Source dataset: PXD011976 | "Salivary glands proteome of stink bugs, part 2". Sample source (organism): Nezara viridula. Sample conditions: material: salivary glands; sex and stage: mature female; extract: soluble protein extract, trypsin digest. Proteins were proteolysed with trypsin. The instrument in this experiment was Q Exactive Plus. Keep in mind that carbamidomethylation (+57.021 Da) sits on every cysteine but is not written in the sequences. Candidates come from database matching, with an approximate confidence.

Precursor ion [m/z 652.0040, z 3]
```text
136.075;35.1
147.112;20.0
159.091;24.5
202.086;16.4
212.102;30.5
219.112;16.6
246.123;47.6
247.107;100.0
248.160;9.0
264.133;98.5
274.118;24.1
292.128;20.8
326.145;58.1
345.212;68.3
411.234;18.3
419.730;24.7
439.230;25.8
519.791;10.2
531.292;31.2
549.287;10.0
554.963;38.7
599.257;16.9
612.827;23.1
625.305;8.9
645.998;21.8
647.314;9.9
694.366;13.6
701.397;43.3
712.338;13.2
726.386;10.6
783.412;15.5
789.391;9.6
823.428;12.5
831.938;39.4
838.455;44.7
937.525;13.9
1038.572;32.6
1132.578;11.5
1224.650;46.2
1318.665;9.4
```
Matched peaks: [(147.112, "y1 +K"), (248.160, "y2 +T"), (345.212, "y3 +P"), (531.292, "y4 +W"), (701.397, "y6 +GI"), (838.455, "y7 +H"), (419.730, "y7^2"), (937.525, "y8 +V"), (1038.572, "y9 +T"), (519.791, "y9^2"), (1224.650, "y10 +W"), (612.827, "y10^2"), (726.386, "y12^2 +NI"), (783.412, "y13^2 +N"), (831.938, "y14^2 +P"), (554.963, "y14^3"), (292.128, "b2 +QY"), (823.428, "y14-NH3^2"), (274.118, "b2-H2O"), (599.257, "b5-H2O"), (712.338, "b6-H2O"), (264.133, "a2"), (645.998, "parent-H2O^3"), (212.102, "int(PN)"), (326.145, "int(PNN)"), (439.230, "int(PNNI)"), (625.305, "int(PNNIW)"), (136.075, "imm. Y"), (159.091, "imm. W")]
Best candidate: QYPNNIWTVHGIWPTK [0.99]
Modifications: none
Chemical formula: C93H132N24O23
Explained intensity: 77%
Backbone bonds with an ion: 12 of 15
Source protein: Uncharacterized protein (NEZAVI_LOCUS14726, A0A9P0MYA5)
Protein positions: 55-70
Taxon: Nezara viridula